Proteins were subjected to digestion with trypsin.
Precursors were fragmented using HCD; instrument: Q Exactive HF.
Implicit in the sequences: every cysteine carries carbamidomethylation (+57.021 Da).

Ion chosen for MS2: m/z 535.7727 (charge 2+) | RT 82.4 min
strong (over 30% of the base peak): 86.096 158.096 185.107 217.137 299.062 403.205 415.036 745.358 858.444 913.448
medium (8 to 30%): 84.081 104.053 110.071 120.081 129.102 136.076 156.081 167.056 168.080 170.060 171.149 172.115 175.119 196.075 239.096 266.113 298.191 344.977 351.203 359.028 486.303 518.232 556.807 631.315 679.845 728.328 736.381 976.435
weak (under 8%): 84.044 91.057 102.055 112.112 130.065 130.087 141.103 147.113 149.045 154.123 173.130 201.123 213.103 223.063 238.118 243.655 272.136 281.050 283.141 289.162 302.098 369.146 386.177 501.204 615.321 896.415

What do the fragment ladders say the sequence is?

The neutral mass calculated from the precursor m/z 535.7727 and charge 2+ is 1069.531 Da.

y ions: C-terminus first, starting mass water plus a proton (19.018):
y1 175.119: +156.101 = R
y2 289.162: +114.043 = N
y3 403.205: +114.043 = N
y4 518.232: +115.027 = D
y5 631.315: +113.083 = L/I
y6 745.358: +114.043 = N
y7 858.444: +113.086 = L/I
Last y ion to whole peptide (MH+): 212.09 = possibly D + P (order not shown)

These singly charged ions give only part of the sequence: <gap 212.09>LNLDNNR. L = Leu or Ile.

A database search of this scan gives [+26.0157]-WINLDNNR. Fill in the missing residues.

Gap 212.09 -> [+26.0157]-W (212.095)
Calculated mass 1069.530 Da; observed 1069.531 Da.

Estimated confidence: 90%
Fragment matches:
immonium L/I 86.096
y1 175.119
a1 185.107
b1 213.103
y2-NH3 272.136
y2 289.162
a2 298.191
y3-NH3 386.177
y3 403.205
y4-NH3 501.204
y4 518.232
y5 631.315
y6-NH3 728.328
y6 745.358
y7 858.444